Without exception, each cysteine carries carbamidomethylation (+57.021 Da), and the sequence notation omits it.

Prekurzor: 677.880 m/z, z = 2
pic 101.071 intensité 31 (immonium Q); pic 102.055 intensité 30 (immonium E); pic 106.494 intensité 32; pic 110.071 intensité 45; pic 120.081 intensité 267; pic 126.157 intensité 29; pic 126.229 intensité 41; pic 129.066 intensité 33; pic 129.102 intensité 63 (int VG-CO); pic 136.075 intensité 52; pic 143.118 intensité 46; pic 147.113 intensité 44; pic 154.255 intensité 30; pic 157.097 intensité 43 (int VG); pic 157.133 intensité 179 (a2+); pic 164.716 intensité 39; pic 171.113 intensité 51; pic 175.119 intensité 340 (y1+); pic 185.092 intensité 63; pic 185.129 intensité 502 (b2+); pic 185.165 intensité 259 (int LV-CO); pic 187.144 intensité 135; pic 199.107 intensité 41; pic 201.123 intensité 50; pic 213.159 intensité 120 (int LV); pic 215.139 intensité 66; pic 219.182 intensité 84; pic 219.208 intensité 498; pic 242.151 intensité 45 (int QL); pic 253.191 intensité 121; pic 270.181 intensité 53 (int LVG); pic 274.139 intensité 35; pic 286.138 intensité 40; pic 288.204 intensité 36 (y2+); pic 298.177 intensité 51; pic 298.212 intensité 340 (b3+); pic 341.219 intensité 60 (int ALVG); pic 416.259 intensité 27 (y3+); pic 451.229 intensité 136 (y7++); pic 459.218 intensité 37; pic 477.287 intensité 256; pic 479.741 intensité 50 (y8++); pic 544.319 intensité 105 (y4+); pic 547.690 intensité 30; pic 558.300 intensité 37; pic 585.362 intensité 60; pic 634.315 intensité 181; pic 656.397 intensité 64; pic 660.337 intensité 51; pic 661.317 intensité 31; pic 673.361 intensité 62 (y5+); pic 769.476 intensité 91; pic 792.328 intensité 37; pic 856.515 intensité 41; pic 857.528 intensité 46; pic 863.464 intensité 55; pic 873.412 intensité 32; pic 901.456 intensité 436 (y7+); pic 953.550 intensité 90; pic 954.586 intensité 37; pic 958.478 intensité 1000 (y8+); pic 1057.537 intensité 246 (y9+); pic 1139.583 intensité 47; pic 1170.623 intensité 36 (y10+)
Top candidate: LALVGPMEQQLR
Confidence in the match: 0.99
Close rivals: none found
Elemental formula: C59H103N17O17S | Calculated monoisotopic mass: 1353.7439 Da | Source protein: Heat shock protein 23 (Hsp23, P02516) | Measured neutral mass: 1353.745 Da | Cleavage: one end was not made by the enzyme | Residues the ladder does not order: L1-A2, P6-M7

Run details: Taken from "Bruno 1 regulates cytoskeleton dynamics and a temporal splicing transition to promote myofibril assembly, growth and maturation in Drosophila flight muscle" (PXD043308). The sample under study is from Drosophila melanogaster. Recorded for this sample: material: flight muscle. The protein sample was treated with trypsin for digestion. The mass spectrometer used was Q Exactive HF, with HCD as the fragmentation method.